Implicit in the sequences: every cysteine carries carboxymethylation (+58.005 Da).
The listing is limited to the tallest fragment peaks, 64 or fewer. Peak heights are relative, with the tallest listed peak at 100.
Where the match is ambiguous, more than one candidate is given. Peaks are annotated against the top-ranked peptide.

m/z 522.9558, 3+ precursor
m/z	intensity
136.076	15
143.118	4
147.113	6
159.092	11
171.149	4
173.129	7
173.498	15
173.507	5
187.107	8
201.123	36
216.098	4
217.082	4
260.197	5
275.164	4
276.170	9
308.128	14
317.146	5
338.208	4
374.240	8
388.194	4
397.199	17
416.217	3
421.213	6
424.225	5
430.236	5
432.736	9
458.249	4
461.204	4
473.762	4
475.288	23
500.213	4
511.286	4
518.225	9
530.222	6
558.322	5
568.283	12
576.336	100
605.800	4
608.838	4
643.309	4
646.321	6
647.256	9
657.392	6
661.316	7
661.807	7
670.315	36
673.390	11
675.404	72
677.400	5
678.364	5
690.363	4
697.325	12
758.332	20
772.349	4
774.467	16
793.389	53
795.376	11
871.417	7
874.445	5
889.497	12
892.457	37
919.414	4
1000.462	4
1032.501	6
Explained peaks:
y5+ 576.336
y6+ 675.404
b7+ 793.389
b8+ 892.457
int(VT) 201.123
y4+ 475.288
b7++ 397.199
y7+ 774.467
y8+ 889.497
b2+ 276.170
y3+ 374.240
int(VT-CO) 173.129
y6-H2O+ 657.392
y1+ 147.113
b8-H2O+ 874.445
int(TTN) 317.146
y5-H2O+ 558.322
y2+ 260.197
b6+ 678.364
y11-H2O++ 608.838
b7-H2O++ 388.194
int(TD) 217.082
int(TN) 216.098
int(PFTD) 461.204
y6++ 338.208
int(VTTN) 416.217
Proposed peptides: {"FKGPFTDVVTTNLK": 0.99}
PTMs: none | Molecular formula: C73H115N17O21 | Error: +0.1 ppm | Bond coverage: 9 of 13 | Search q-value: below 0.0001

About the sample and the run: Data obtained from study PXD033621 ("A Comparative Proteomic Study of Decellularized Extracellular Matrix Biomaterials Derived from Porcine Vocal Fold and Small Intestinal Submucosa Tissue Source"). The sample originates from Sus scrofa. Experimental condition: material: vocal fold; treatment: native (not decellularized). Proteins were digested with trypsin. The instrument used was Orbitrap Fusion.